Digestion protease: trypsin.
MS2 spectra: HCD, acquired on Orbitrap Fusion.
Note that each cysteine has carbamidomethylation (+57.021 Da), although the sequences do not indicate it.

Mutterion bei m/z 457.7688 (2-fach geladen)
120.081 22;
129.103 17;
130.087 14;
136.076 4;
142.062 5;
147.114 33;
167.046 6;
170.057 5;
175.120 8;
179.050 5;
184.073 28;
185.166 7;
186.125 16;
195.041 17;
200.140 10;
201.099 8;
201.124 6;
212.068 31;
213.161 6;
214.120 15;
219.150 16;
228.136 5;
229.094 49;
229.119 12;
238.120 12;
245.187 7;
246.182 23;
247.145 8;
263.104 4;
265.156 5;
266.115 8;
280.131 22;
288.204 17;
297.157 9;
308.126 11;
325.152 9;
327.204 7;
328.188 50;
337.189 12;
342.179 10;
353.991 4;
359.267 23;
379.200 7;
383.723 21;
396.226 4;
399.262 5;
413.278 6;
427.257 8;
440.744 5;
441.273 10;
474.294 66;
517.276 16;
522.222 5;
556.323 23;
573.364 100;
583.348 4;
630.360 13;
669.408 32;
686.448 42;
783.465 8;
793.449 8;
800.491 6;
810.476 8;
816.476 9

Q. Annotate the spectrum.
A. 147.114 is y1 +K; 246.182 is y2 +V; 359.267 is y3 +L; 474.294 is y4 +D; 573.364 is y5 +V; 686.448 is y6 +I; 800.491 is y7 +N; 229.094 is b2 +NN; 342.179 is b3 +I; 129.103 is y1-H2O; 130.087 is y1-NH3; 783.465 is y7-NH3; 212.068 is b2-NH3; 325.152 is b3-NH3; 201.099 is a2; 185.166 is int. IV-CO; 200.140 is int. NI-CO; 201.124 is int. DL-CO; 213.161 is int. IV; 228.136 is int. NI; 229.119 is int. DL; 327.204 is int. NIV; 328.188 is int. IVD; 427.257 is int. VDLV; 441.273 is int. IVDL

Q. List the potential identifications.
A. NNIVDLVK (confident, 99%)